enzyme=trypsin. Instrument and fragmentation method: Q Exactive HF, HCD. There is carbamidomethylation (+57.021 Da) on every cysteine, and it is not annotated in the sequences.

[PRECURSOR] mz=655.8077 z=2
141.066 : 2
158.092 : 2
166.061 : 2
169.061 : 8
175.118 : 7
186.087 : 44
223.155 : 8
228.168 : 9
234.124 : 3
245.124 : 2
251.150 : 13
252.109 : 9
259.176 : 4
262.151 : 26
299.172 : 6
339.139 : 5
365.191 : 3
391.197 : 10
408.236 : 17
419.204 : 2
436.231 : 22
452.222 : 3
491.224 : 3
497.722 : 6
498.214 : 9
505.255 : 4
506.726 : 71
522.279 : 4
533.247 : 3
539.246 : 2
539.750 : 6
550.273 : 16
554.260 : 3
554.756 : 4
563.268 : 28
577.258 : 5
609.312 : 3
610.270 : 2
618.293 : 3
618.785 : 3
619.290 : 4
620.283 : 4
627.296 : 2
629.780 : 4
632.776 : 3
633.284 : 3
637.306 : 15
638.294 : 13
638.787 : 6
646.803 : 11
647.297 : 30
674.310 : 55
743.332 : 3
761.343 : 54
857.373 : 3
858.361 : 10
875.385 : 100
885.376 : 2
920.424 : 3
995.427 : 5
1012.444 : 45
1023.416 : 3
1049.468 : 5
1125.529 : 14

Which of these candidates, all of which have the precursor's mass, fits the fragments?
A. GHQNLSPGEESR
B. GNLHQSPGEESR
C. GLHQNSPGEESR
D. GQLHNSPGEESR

Answer: D
The b and y ions that match come to 11 for A, 11 for B, 13 for C and 19 for D.

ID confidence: confident, 99%
Peak assignments: y1 (175.118), y2 (262.151), y3 (391.197), y5 (577.258), y6 (674.310), y7 (761.343), y8 (875.385), y9 (1012.444), y9++ (506.726), y10 (1125.529), y10++ (563.268), y11++ (627.296), b2 (186.087), b3 (299.172), b4 (436.231), b5 (550.273), b6 (637.306), b9 (920.424), b10 (1049.468), y2-NH3 (245.124), y7-H2O (743.332), y8-H2O (857.373), y8-NH3 (858.361), y9-NH3 (995.427), y9-H2O++ (497.722), y9-NH3++ (498.214), y10-H2O++ (554.260), y10-NH3++ (554.756), y11-H2O++ (618.293), y11-NH3++ (618.785), b2-NH3 (169.061), b4-NH3 (419.204), b5-NH3 (533.247), b6-H2O (619.290), b6-NH3 (620.283), a2 (158.092), a4 (408.236), a5 (522.279), a6 (609.312), prec-H2O++ (646.803), prec-NH3++ (647.297), internal LH-CO (223.155), internal LH (251.150), internal HN (252.109), internal HNS (339.139), internal LHN (365.191), internal LHNS (452.222)